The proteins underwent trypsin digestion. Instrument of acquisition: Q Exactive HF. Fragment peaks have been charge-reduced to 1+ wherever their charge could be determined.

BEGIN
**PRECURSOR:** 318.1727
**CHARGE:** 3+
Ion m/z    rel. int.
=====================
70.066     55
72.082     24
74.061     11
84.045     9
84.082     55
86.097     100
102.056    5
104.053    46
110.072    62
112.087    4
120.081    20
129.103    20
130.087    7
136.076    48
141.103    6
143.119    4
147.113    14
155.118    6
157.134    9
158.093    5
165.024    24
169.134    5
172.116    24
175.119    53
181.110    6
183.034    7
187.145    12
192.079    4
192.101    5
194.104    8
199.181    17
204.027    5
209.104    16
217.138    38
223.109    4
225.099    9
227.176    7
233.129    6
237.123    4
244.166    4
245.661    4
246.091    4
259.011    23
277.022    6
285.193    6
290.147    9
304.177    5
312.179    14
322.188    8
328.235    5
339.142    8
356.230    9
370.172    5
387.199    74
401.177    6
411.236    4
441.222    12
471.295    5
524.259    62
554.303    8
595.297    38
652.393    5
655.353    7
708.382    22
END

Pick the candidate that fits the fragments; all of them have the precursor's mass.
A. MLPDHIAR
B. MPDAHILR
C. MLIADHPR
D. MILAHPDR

D, that is, MILAHPDR. In terms of matched b and y ions, the counts are 3 for A, 2 for B, 5 for C and 8 for D.

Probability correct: 99%
Annotated peaks:
86.10  imm L/I
387.20  y3
524.26  y4
110.07  imm H
70.07  imm P
175.12  y1
104.05  imm M
595.30  y5
217.14  a2
708.38  y6
199.18  internal-IL-CO
209.10  internal-AH
290.15  y2
194.10  y3 2+
322.19  internal-LAH
227.18  internal-IL
181.11  internal-AH-CO
370.17  y3-NH3
158.09  y1-NH3
411.24  y7 2+
112.09  imm R-NH3